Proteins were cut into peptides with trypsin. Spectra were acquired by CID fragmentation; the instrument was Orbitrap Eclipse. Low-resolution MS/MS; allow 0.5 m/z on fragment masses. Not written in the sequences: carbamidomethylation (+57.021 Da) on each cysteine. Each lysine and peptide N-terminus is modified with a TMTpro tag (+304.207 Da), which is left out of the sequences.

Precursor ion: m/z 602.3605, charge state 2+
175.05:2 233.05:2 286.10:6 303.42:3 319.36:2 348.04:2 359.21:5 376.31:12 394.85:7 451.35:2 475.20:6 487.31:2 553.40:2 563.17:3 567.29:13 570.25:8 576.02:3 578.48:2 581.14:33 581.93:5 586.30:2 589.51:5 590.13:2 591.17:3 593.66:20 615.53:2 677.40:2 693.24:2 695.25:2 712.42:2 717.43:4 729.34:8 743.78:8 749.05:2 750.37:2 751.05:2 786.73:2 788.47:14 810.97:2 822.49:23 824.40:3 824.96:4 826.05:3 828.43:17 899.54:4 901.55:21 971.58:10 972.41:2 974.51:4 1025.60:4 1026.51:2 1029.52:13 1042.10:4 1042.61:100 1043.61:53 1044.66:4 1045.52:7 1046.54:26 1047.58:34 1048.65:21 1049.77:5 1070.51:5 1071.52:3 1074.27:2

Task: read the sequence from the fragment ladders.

Precursor record: m/z 602.3605 | charge 2+ | neutral mass 1202.706 Da.

Series: y; read from: C-terminus; start: water plus a proton (19.018):
y1 175.05: +156.03 = R
y ion 487.31: +312.26 = tentatively R + R
y ion 729.34: +242.03 = possibly E + L/I, or N + Q (order not shown)
y ion 828.43: +99.09 = V
Intact peptide (MH+) less the final y ion: 375.28 = A with the terminal +304.21

Series: b; read from: N-terminus; start: a proton (1.007):
b1 376.31: +375.30 = A with the terminal +304.21
b2 475.20: +98.89 = V
b4 717.43: +242.23 = possibly E + L/I, or N + Q (order not shown)
b5 788.47: +71.04 = A
b6 901.55: +113.08 = L/I
b7 1029.52: +127.97 = Q
Subtracting water and the last b ion from MH+: 156.18 = R

Result: AV[242.23 Da]ALQR, incomplete where a mass is shown. Any L could be I.

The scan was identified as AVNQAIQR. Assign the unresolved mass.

242.23: NQ, 242.102 by calculation
Its calculated mass is 1202.706 Da, and the precursor gives 1202.706.

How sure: 0.99
Peak annotations:
175.05,y1
487.31,y4
729.34,y6
828.43,y7
376.31,b1
475.20,b2
717.43,b4
788.47,b5
901.55,b6
1029.52,b7
286.10,y2-17
593.66,precursor-18(2+)